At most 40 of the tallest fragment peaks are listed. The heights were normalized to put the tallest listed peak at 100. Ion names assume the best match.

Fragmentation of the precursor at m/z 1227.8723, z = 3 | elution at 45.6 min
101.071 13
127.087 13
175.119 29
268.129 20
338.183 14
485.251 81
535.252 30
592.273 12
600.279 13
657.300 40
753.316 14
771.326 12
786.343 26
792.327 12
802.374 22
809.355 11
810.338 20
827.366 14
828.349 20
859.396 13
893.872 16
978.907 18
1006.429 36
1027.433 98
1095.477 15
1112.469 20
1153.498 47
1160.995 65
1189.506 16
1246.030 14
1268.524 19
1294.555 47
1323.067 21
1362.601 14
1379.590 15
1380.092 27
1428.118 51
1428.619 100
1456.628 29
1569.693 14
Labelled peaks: 175.119: y1; 338.183: y2; 485.251: y3; 600.279: y4; 657.300: y5; 786.343: y6; 1006.429: y8; 1153.498: y9; 1268.524: y10; 893.872: y16 2+; 978.907: y18 2+; 1027.433: y19 2+; 1112.469: y21 2+; 1160.995: y22 2+; 1189.506: y23 2+; 1246.030: y24 2+; 1294.555: y25 2+; 1323.067: y26 2+; 1379.590: y27 2+; 1428.118: y28 2+; 1456.628: y29 2+; 827.366: b10; 753.316: b9-NH3; 809.355: b10-H2O; 810.338: b10-NH3; 268.129: internal GPP(ox); 535.252: internal PP(ox)GPP(ox)G; 101.071: Q immonium; 1380.092: y27 2+ iso1; 1428.619: y28 2+ iso1
Likeliest peptide: GSQGSQGPAGPP(ox)GPP(ox)GPP(ox)GPP(ox)GPSGGGYDFGYEGDFYR
Confidence: 70%
Neutral mass: 3680.595 Da

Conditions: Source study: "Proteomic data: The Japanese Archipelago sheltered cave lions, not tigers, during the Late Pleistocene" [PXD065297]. The protease here was trypsin. The measurements used Orbitrap Exploris 480 as the mass spectrometer and HCD for fragmentation.